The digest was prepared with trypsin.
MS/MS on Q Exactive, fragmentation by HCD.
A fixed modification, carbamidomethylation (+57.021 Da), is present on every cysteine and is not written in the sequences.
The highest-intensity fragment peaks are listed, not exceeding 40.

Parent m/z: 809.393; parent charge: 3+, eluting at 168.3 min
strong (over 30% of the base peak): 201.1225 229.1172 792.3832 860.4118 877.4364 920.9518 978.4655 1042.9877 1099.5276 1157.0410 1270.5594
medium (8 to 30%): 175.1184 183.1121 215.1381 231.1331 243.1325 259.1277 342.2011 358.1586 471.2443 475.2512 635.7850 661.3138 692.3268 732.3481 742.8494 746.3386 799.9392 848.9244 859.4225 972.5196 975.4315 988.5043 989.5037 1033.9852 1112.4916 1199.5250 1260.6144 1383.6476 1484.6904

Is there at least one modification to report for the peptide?
No modifications to list.

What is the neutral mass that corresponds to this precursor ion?
The neutral mass is 2425.157 Da, from (m/z − 1.00728) × 3.

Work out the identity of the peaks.
mz,ion
475.2512,y4
661.3138,y6
732.3481,y7
860.4118,y9
975.4315,y10
1112.4916,y11
1199.5250,y12
1270.5594,y13
635.7850,y13 2+
1383.6476,y14
692.3268,y14 2+
1484.6904,y15
742.8494,y15 2+
792.3832,y16 2+
848.9244,y17 2+
877.4364,y18 2+
920.9518,y19 2+
978.4655,y20 2+
1042.9877,y21 2+
1099.5276,y22 2+
1157.0410,y23 2+
229.1172,b2
342.2011,b3
471.2443,b4
1033.9852,y21-H2O 2+
201.1225,a2
215.1381,int TI
243.1325,int IE
358.1586,int DIE

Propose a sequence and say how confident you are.
IDIEDSGIVTIASHDGAAADEAQK
Confidence: 0.99

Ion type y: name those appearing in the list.
y4, y6, y7, y9, y10, y11, y12, y13, y14, y15, y16, y17, y18, y19, y20, y21, y22 and y23.

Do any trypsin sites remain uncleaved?
No site was missed.

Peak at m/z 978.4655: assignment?
The peak at m/z 978.4655 is the ion y20 2+, which here means the last 20 residues (DSGIVTIASHDGAAADEAQK), charge 2+.

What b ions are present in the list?
b2, b3 and b4.